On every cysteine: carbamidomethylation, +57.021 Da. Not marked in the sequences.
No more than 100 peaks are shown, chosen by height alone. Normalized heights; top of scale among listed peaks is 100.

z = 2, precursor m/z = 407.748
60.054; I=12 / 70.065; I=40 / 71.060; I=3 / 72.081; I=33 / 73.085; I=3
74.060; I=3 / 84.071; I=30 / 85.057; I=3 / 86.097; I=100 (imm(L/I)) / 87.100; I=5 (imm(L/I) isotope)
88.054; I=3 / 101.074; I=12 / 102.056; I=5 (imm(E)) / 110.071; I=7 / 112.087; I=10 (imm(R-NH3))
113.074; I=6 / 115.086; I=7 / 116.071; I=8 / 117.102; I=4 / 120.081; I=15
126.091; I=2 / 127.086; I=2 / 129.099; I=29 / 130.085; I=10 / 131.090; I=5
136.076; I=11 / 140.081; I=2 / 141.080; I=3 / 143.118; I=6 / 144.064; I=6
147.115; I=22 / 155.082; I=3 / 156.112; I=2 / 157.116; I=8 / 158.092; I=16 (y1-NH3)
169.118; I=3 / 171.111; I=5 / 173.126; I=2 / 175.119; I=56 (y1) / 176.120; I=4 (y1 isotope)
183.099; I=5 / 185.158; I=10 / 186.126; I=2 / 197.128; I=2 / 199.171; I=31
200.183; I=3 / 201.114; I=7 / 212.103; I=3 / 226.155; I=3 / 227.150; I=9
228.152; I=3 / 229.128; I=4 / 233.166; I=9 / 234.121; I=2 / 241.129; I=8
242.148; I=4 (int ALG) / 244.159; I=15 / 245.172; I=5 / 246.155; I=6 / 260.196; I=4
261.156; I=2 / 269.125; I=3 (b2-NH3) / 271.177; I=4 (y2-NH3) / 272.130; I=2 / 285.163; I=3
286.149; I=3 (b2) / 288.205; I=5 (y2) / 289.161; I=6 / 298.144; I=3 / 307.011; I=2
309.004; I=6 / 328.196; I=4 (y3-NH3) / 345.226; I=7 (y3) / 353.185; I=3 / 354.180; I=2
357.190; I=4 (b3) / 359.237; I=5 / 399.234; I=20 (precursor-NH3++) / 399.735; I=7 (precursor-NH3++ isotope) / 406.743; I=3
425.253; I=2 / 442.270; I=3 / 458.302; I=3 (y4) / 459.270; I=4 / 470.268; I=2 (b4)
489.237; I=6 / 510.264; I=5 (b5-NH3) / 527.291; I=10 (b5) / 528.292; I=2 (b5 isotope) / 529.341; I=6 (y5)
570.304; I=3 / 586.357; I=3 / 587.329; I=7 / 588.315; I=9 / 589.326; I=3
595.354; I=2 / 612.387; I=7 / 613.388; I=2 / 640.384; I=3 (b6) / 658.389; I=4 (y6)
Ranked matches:
* REALGLR: 0.99
Chemical formula: C34H63N13O10
Share of listed intensity explained: 36%
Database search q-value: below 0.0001
Protein match: Rootletin (Crocc, Q8CJ40)
Location: 1323-1329
Measured neutral mass: 813.481 Da
Order not fixed by the main ion series: none

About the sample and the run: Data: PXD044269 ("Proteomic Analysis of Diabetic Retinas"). Organism: Mus musculus. The sample: strain: C57BL/6J; material: retina; extract: global proteome (no glycan enrichment). Peptides were produced with trypsin as the protease. Measurements were performed with LTQ Orbitrap Velos as the instrument.